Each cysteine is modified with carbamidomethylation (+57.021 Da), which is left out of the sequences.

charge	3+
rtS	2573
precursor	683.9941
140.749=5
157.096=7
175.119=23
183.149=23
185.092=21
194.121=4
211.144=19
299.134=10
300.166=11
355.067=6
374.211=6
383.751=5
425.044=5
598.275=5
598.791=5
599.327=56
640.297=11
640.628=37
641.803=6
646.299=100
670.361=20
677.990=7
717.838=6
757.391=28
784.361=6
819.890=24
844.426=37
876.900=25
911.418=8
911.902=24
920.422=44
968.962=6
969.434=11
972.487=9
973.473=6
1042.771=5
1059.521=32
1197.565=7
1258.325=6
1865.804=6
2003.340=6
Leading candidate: LPSNADQQHSQSSAPQQAR
How sure: 0.99
Elemental formula: C82H132N30O32; Calculated mass: 2048.9624 Da; Precursor mass error: -0.9 ppm; Backbone bonds with an ion: 15 of 18; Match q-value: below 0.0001; Protein match: OB domain-containing protein (TRIADDRAFT_63747, B3RRX8); Stretches of unproven order: P15-Q16, Q17-A18
Marked peaks:
m/z 646.299: y18 3+
m/z 599.327: y5
m/z 920.422: y17 2+
m/z 844.426: y8
m/z 1059.521: y10
m/z 757.391: y7
m/z 876.900: y16 2+
m/z 819.890: y15 2+
m/z 911.902: y17-NH3 2+
m/z 175.119: y1
m/z 183.149: a2
m/z 185.092: int(PS)
m/z 670.361: y6
m/z 211.144: b2
m/z 300.166: y5 2+
m/z 299.134: int(PSN)
m/z 972.487: y9
m/z 911.418: y17-H2O 2+
m/z 677.990: precursor-H2O 3+
m/z 157.096: int(PS-CO)
m/z 374.211: y3
m/z 784.361: y14 2+
m/z 968.962: y18 2+
m/z 717.838: y13-H2O 2+
m/z 598.791: y11 2+
m/z 598.275: b6

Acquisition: Sample from Trichoplax sp. H2. Experimental condition: material: whole animals. Enzyme used for proteolysis: trypsin. The mass spectrometer used was Q Exactive, with HCD as the fragmentation method.